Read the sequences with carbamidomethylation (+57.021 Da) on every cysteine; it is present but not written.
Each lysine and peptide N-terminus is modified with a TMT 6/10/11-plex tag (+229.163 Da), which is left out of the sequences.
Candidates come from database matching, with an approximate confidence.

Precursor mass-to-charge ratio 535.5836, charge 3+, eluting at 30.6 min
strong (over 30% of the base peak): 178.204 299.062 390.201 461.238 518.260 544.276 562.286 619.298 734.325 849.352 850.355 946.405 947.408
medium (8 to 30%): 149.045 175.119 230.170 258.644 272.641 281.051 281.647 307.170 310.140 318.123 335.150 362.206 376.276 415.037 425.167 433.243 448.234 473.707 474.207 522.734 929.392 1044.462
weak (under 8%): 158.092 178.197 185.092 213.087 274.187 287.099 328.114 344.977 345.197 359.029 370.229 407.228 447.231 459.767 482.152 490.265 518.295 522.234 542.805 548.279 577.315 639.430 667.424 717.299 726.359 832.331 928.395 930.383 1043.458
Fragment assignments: 175.12 is y1 +R | 335.15 is y2 +C | 448.23 is y3 +L | 619.30 is y5 +GN | 734.33 is y6 +D | 849.35 is y7 +D | 946.41 is y8 +P | 473.71 is y8++ | 522.23 is y9++ +P | 390.20 is b1 +C | 461.24 is b2 +A | 562.29 is b3 +T | 1043.46 is b8 | 158.09 is y1-NH3 | 318.12 is y2-NH3 | 717.30 is y6-NH3 | 832.33 is y7-NH3 | 928.40 is y8-H2O | 544.28 is b3-H2O | 362.21 is a1 | 433.24 is a2 | 185.09 is int(PD-CO) | 213.09 is int(PD) | 287.10 is int(DGN) | 310.14 is int(PPD) | 328.11 is int(PDD) | 425.17 is int(PPDD) | 230.17 is cleaved tag
Call: CATPPDDGNLCR
Estimated probability: 99%
Alternatives: none
Formula: C61[13C]4H106N19[15N]O23S2 | Theoretical neutral mass: 1603.7286 Da | Precursor mass error: +0.3 ppm | Share of listed intensity explained: 59% | Bonds covered: 11 of 11 | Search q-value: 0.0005 | Source protein: Sorbitol dehydrogenase (Sord, Q64442) | Observed mass: 1603.729 Da | Specificity: one end was not made by the enzyme | Stretches of unproven order: none

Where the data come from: Sample from Mus musculus. Protease used: trypsin. Instrument = Orbitrap Fusion Lumos; fragmentation = HCD.